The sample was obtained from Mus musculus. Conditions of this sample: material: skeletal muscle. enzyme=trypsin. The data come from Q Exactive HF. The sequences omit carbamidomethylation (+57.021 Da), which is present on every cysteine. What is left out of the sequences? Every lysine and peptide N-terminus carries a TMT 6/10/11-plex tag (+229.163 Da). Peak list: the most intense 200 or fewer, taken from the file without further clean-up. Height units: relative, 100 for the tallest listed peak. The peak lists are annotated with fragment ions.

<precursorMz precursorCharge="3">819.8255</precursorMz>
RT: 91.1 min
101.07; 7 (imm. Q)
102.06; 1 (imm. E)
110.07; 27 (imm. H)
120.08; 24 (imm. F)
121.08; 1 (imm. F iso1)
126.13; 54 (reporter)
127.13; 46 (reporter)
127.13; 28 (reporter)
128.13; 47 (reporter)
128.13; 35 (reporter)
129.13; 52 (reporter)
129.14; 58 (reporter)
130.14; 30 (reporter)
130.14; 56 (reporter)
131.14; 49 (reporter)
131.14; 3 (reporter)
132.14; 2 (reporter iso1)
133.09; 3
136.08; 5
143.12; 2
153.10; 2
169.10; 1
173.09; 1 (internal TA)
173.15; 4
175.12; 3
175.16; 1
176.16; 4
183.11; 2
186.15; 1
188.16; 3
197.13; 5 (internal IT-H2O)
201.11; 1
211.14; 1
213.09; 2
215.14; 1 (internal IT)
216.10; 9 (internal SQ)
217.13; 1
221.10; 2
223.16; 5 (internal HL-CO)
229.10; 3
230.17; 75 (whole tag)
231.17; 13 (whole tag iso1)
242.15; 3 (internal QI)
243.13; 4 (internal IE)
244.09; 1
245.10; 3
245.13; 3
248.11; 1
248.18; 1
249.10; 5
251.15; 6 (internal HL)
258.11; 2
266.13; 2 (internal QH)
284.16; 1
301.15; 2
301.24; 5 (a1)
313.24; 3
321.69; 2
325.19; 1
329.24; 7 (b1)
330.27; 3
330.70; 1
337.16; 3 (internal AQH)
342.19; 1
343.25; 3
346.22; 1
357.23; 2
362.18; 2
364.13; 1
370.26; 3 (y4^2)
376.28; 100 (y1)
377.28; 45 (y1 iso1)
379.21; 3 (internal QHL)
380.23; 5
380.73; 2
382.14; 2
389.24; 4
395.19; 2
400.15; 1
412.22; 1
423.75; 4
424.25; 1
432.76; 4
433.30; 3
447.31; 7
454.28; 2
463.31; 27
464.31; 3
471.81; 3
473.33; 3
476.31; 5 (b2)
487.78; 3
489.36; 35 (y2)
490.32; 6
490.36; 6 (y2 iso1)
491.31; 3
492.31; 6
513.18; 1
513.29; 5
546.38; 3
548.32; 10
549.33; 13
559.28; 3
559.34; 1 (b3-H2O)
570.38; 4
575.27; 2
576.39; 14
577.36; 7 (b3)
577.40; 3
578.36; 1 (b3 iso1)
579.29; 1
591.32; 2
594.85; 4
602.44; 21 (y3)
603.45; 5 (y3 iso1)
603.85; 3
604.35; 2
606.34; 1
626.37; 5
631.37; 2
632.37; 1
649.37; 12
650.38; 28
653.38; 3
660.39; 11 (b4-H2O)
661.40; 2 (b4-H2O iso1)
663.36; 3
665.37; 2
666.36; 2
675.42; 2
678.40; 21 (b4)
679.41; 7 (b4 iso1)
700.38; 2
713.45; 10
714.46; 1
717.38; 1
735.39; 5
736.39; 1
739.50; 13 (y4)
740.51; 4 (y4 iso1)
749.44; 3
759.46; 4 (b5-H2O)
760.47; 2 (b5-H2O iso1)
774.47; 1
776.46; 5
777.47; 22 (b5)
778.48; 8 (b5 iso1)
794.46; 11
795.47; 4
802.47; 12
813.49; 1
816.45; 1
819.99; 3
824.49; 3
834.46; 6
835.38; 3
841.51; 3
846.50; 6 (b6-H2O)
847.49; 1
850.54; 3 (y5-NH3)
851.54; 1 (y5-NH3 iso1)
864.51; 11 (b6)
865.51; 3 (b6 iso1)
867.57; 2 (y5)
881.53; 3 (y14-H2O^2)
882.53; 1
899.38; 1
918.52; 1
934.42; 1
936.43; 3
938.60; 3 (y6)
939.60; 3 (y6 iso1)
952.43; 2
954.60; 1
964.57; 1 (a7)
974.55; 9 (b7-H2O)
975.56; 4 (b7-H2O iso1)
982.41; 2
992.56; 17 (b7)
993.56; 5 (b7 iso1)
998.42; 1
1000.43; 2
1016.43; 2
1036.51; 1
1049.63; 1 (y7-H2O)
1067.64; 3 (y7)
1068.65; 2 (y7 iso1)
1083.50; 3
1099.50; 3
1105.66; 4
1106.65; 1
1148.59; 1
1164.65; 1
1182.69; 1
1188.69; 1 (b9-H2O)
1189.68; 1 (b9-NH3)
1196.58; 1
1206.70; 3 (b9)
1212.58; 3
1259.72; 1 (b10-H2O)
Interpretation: VFTTVSQITAIEAQHLLK, probability 0.99
Monoisotopic mass: 2456.4408 Da
Backbone bonds with an ion: 15 of 17
Precursor neutral mass: 2456.455 Da
Peptide ends: one end was not made by the enzyme